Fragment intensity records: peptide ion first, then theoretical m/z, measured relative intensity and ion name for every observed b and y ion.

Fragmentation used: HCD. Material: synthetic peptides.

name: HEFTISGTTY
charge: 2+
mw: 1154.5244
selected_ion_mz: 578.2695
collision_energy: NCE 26
ions:
- [974.458, 40, "b9"]
- [873.410, 64, "b8"]
- [772.362, 26, "b7"]
- [715.341, 24, "b6"]
- [641.314, 2, "y6"]
- [628.309, 44, "b5"]
- [528.230, 10, "y5"]
- [515.225, 12, "b4"]
- [487.733, 1, "b9^2"]
- [441.198, 3, "y4"]
- [437.209, 9, "b8^2"]
- [414.177, 5, "b3"]
- [386.685, 1, "b7^2"]
- [384.177, 4, "y3"]
- [358.174, 4, "b6^2"]
- [314.658, 1, "b5^2"]
- [283.129, 100, "y2"]
- [267.109, 18, "b2"]
- [182.081, 85, "y1"]

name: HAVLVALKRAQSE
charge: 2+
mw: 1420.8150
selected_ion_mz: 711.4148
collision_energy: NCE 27
ions:
- [1284.763, 17, "y12"]
- [1213.726, 69, "y11"]
- [1114.658, 69, "y10"]
- [1001.574, 54, "y9"]
- [902.505, 77, "y8"]
- [832.540, 7, "b8"]
- [831.468, 28, "y7"]
- [718.384, 24, "y6"]
- [704.445, 18, "b7"]
- [642.885, 28, "y12^2"]
- [637.888, 13, "b12^2"]
- [607.367, 32, "y11^2"]
- [594.372, 38, "b11^2"]
- [591.361, 21, "b6"]
- [590.289, 26, "y5"]
- [520.324, 37, "b5"]
- [421.256, 54, "b4"]
- [308.172, 64, "b3"]
- [209.103, 100, "b2"]
- [148.060, 6, "y1"]

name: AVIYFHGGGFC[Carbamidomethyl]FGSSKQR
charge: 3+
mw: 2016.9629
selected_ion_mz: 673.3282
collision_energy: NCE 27
ions:
- [1287.590, 15, "y12"]
- [1230.568, 8, "y11"]
- [1209.551, 8, "b11"]
- [1116.526, 5, "y9"]
- [1049.520, 11, "b10"]
- [969.457, 6, "y8"]
- [924.436, 77, "y16^2"]
- [867.894, 85, "y15^2"]
- [845.430, 5, "b8"]
- [809.426, 21, "y7"]
- [786.362, 56, "y14^2"]
- [731.388, 6, "b6"]
- [712.828, 100, "y13^2"]
- [662.358, 45, "y6"]
- [644.299, 52, "y12^2"]
- [605.337, 10, "y5"]
- [594.329, 6, "b5"]
- [518.305, 11, "y4"]
- [447.260, 10, "b4"]
- [405.217, 5, "y7^2"]
- [331.683, 8, "y6^2"]
- [303.178, 6, "y2"]
- [303.172, 6, "y5^2"]
- [284.197, 39, "b3"]
- [259.656, 5, "y4^2"]
- [175.119, 25, "y1"]
- [171.113, 41, "b2"]

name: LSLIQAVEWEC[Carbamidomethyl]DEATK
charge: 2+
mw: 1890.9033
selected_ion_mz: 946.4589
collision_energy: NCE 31
ions:
- [1578.710, 11, "y13"]
- [1465.626, 56, "y12"]
- [1337.568, 100, "y11"]
- [1266.531, 87, "y10"]
- [1167.462, 92, "y9"]
- [1038.420, 78, "y8"]
- [852.340, 42, "y7"]
- [723.298, 37, "y6"]
- [626.387, 23, "b6"]
- [563.267, 9, "y5"]
- [555.350, 11, "b5"]
- [448.240, 19, "y4"]
- [427.292, 19, "b4"]
- [319.198, 14, "y3"]
- [314.207, 51, "b3"]
- [248.160, 13, "y2"]
- [201.123, 21, "b2"]
- [147.113, 23, "y1"]

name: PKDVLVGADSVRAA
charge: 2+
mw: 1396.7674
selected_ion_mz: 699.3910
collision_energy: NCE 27
ions:
- [1172.627, 46, "y12"]
- [1057.600, 18, "y11"]
- [958.532, 44, "y10"]
- [895.488, 6, "b9"]
- [845.448, 64, "y9"]
- [780.461, 6, "b8"]
- [746.379, 100, "y8"]
- [709.424, 6, "b7"]
- [689.358, 11, "y7"]
- [654.867, 6, "b13^2"]
- [652.403, 60, "b6"]
- [650.865, 21, "y13^2"]
- [619.349, 9, "b12^2"]
- [618.321, 7, "y6"]
- [553.334, 39, "b5"]
- [503.294, 18, "y5"]
- [440.250, 29, "b4"]
- [341.182, 20, "b3"]
- [317.193, 4, "y3"]
- [226.155, 30, "b2"]
- [161.092, 3, "y2"]

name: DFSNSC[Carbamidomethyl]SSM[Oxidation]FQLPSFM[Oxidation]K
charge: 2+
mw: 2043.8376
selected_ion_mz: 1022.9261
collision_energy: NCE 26
ions:
- [1581.675, 4, "y13"]
- [1494.643, 8, "y12"]
- [1420.551, 13, "b12"]
- [1334.612, 11, "y11"]
- [1307.467, 5, "b11"]
- [1247.580, 7, "y10"]
- [1179.408, 3, "b10"]
- [1160.548, 4, "y9"]
- [1032.340, 1, "b9"]
- [1013.512, 9, "y8"]
- [891.878, 4, "y15^2"]
- [866.444, 6, "y7"]
- [848.362, 1, "y14^2"]
- [798.272, 1, "b7"]
- [791.341, 2, "y13^2"]
- [738.385, 19, "y6"]
- [711.240, 1, "b6"]
- [625.301, 100, "y5"]
- [551.210, 6, "b5"]
- [528.249, 5, "y4"]
- [441.217, 4, "y3"]
- [350.135, 1, "b3"]
- [294.148, 8, "y2"]
- [263.103, 5, "b2"]
- [147.113, 2, "y1"]

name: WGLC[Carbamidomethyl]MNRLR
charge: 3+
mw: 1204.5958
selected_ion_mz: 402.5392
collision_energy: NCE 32
ions:
- [849.418, 2, "y6"]
- [689.388, 3, "y5"]
- [558.347, 2, "y4"]
- [510.266, 100, "y8^2"]
- [481.755, 17, "y7^2"]
- [425.213, 21, "y6^2"]
- [345.197, 7, "y5^2"]
- [288.203, 13, "y2"]
- [279.677, 3, "y4^2"]
- [244.108, 3, "b2"]
- [175.119, 51, "y1"]

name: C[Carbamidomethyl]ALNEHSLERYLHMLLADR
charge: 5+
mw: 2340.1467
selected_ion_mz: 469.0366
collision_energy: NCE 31
ions:
- [812.388, 17, "b13^2"]
- [808.932, 10, "y13^2"]
- [765.417, 3, "y12^2"]
- [743.859, 35, "b12^2"]
- [718.392, 18, "y6"]
- [708.874, 3, "y11^2"]
- [687.317, 16, "b11^2"]
- [666.339, 22, "y16^3"]
- [628.325, 10, "y15^3"]
- [605.785, 3, "b10^2"]
- [587.351, 39, "y5"]
- [585.310, 21, "y14^3"]
- [541.928, 19, "b13^3"]
- [539.624, 8, "y13^3"]
- [496.242, 3, "b12^3"]
- [474.267, 100, "y4"]
- [428.229, 2, "y7^2"]
- [361.183, 50, "y3"]
- [345.159, 4, "b3"]
- [290.146, 5, "y2"]
- [237.637, 3, "y4^2"]
- [232.075, 14, "b2"]
- [175.119, 38, "y1"]

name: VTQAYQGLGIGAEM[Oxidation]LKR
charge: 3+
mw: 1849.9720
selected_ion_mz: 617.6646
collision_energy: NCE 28
ions:
- [990.540, 15, "y9"]
- [876.459, 35, "y16^2"]
- [825.935, 63, "y15^2"]
- [820.435, 25, "y7"]
- [761.906, 100, "y14^2"]
- [726.387, 78, "y13^2"]
- [644.856, 41, "y12^2"]
- [580.826, 35, "y11^2"]
- [495.774, 17, "y9^2"]
- [400.219, 13, "b4"]
- [329.182, 7, "b3"]
- [201.123, 39, "b2"]
- [175.119, 24, "y1"]

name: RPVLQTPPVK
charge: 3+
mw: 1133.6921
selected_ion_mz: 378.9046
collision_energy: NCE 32
ions:
- [695.420, 2, "b6"]
- [669.393, 13, "y6"]
- [594.372, 27, "b5"]
- [541.334, 8, "y5"]
- [466.314, 55, "b4"]
- [440.287, 71, "y4"]
- [353.230, 100, "b3"]
- [343.234, 35, "y3"]
- [297.690, 2, "b5^2"]
- [254.161, 25, "b2"]
- [246.181, 8, "y2"]
- [233.660, 2, "b4^2"]
- [220.647, 11, "y4^2"]
- [147.113, 32, "y1"]

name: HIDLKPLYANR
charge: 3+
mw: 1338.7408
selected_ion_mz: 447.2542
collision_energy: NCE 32
ions:
- [974.578, 1, "y8"]
- [861.494, 2, "y7"]
- [733.399, 95, "y6"]
- [704.409, 1, "b6"]
- [636.346, 51, "y5"]
- [607.356, 10, "b5"]
- [601.848, 3, "y10^2"]
- [545.306, 3, "y9^2"]
- [523.262, 100, "y4"]
- [490.782, 1, "b8^2"]
- [487.793, 1, "y8^2"]
- [479.261, 26, "b4"]
- [431.251, 5, "y7^2"]
- [409.250, 5, "b7^2"]
- [367.203, 31, "y6^2"]
- [366.177, 53, "b3"]
- [360.199, 26, "y3"]
- [352.708, 17, "b6^2"]
- [318.677, 1, "y5^2"]
- [304.182, 3, "b5^2"]
- [289.162, 5, "y2"]
- [262.135, 1, "y4^2"]
- [251.150, 39, "b2"]
- [175.119, 12, "y1"]

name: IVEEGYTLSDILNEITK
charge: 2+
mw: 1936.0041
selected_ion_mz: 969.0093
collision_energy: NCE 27
ions:
- [1466.774, 52, "y13"]
- [1409.752, 24, "y12"]
- [1246.689, 100, "y11"]
- [1145.641, 71, "y10"]
- [1032.557, 98, "y9"]
- [945.525, 29, "y8"]
- [905.461, 16, "b8"]
- [830.498, 28, "y7"]
- [717.414, 28, "y6"]
- [691.330, 16, "b6"]
- [604.330, 28, "y5"]
- [528.266, 20, "b5"]
- [471.245, 23, "b4"]
- [361.245, 12, "y3"]
- [342.202, 33, "b3"]
- [248.160, 20, "y2"]
- [213.160, 67, "b2"]
- [147.113, 18, "y1"]

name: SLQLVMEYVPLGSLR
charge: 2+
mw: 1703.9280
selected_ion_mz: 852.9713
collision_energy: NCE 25
ions:
- [1376.761, 16, "y12"]
- [1263.677, 26, "y11"]
- [1164.608, 100, "y10"]
- [1160.602, 13, "b10"]
- [1033.568, 35, "y9"]
- [964.481, 20, "b8"]
- [904.525, 44, "y8"]
- [752.913, 12, "y13^2"]
- [741.462, 21, "y7"]
- [642.393, 84, "y6"]
- [541.334, 29, "b5"]
- [442.266, 38, "b4"]
- [329.182, 34, "b3"]